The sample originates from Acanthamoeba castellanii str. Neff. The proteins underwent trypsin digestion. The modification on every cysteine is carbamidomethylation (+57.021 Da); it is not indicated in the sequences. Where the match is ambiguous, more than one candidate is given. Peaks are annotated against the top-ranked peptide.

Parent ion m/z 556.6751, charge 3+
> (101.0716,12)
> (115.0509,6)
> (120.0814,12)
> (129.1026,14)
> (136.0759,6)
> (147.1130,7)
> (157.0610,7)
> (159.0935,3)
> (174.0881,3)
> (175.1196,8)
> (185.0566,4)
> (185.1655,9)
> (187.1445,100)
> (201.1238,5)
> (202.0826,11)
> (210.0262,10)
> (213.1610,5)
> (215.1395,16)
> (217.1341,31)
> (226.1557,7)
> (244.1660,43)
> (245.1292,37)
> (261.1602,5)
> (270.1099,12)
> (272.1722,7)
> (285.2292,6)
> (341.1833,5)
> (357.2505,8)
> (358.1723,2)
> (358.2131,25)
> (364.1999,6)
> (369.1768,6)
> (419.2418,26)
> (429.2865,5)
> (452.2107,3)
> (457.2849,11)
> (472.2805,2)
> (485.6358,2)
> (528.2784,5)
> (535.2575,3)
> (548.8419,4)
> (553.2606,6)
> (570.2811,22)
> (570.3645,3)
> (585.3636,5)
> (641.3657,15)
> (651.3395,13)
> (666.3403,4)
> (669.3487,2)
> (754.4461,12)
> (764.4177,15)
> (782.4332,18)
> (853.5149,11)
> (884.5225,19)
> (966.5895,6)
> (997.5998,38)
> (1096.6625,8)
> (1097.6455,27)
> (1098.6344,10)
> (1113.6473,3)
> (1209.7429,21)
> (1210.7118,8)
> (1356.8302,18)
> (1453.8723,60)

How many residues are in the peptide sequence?
15 amino acid residues.

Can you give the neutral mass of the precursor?
1667.003 Da, obtained as 3 × (m/z − 1.00728).

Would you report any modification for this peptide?
No modifications to list.

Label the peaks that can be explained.
147.1130: y1, 244.1660: y2, 357.2505: y3, 472.2805: y4, 585.3636: y5, 884.5225: y8, 997.5998: y9, 548.8419: y10^2, 1356.8302: y12, 1453.8723: y13, 215.1395: b2, 129.1026: y1-H2O, 226.1557: y2-H2O, 187.1445: a2, 185.1655: int(LV-CO), 213.1610: int(LV), 217.1341: int(PF-CO), 245.1292: int(PF), 261.1602: int(FL), 358.2131: int(IPF), 457.2849: int(PFLV), 570.3645: int(PFLVL), 120.0814: immonium F

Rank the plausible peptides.
TIPFLVLGNKIDIPK (0.99)

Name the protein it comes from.
Sar1family small GTPase (ACA1_070570, L8HD25), residues 121 to 135.

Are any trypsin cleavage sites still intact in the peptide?
1, C-terminal to K10.